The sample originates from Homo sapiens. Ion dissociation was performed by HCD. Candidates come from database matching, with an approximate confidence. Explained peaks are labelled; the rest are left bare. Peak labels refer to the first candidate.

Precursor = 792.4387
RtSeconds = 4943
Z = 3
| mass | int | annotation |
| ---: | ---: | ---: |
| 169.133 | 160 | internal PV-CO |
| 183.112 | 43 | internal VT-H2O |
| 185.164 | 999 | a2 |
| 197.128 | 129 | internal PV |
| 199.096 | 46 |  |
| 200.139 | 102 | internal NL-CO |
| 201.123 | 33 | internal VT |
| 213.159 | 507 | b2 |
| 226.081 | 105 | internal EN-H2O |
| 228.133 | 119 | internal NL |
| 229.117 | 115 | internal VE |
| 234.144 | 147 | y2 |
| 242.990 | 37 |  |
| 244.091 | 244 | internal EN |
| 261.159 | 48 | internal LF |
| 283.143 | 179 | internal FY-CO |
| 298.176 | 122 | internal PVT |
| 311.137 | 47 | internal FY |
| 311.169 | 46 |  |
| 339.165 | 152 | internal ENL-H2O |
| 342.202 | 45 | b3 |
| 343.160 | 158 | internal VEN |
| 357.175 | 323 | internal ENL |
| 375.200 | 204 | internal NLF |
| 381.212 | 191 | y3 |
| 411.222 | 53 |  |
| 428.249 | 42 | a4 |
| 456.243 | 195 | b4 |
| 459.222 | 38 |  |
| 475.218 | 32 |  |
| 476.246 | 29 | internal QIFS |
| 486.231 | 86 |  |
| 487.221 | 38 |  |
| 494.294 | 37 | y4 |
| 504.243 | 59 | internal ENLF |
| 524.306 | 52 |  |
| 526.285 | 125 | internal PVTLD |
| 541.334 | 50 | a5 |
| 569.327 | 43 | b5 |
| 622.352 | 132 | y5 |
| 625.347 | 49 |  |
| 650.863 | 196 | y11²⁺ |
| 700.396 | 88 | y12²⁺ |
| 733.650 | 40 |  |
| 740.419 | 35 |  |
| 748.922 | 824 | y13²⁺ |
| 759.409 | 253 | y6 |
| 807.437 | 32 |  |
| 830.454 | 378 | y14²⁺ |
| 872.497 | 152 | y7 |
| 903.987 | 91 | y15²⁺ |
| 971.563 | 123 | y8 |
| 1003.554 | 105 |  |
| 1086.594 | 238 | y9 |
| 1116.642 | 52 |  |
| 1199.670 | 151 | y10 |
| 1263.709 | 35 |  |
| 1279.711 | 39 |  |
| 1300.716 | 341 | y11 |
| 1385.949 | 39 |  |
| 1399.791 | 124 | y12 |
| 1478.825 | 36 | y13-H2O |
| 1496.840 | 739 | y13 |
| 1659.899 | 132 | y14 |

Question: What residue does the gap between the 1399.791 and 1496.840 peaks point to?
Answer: A gap of 97.049 fits proline (P), residue mass 97.053.

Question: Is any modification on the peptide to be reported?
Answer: No, none to report.

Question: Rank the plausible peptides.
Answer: IVENLFYPVTLDVLHQIFSK, confident, 99%

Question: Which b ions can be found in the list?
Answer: b2, b3, b4 and b5.

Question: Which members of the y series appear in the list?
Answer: y2, y3, y4, y5, y6, y7, y8, y9, y10, y11, y12, y13, y14 and y15.